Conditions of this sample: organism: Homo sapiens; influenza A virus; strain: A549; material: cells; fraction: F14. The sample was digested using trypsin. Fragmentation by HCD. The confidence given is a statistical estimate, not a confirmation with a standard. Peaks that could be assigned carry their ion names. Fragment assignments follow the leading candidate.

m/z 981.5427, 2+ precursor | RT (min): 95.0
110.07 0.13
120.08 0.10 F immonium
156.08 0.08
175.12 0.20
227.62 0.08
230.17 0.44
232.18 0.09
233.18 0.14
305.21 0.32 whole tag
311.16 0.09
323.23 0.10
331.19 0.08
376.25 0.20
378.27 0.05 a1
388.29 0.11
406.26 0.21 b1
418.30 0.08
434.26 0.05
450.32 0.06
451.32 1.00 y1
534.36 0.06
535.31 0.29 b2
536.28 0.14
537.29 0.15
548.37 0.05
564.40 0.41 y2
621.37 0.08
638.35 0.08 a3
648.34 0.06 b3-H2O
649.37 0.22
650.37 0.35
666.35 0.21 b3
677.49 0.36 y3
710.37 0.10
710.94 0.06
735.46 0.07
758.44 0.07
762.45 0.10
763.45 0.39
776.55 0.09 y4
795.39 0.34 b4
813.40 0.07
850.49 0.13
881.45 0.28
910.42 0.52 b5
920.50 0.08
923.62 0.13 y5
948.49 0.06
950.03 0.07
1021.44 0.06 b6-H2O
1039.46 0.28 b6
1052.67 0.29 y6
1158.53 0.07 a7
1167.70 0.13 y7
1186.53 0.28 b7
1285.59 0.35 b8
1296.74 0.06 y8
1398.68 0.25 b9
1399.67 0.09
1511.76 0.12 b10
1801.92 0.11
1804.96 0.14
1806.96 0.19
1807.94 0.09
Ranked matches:
1) [TMTpro]-TEMEN[Deamidated]EFVLIK[TMTpro], 0.99
Intensity explained: 55%
Bond coverage: 10 of 10
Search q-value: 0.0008
Taxon: Homo sapiens
Residues whose order the peaks leave open: none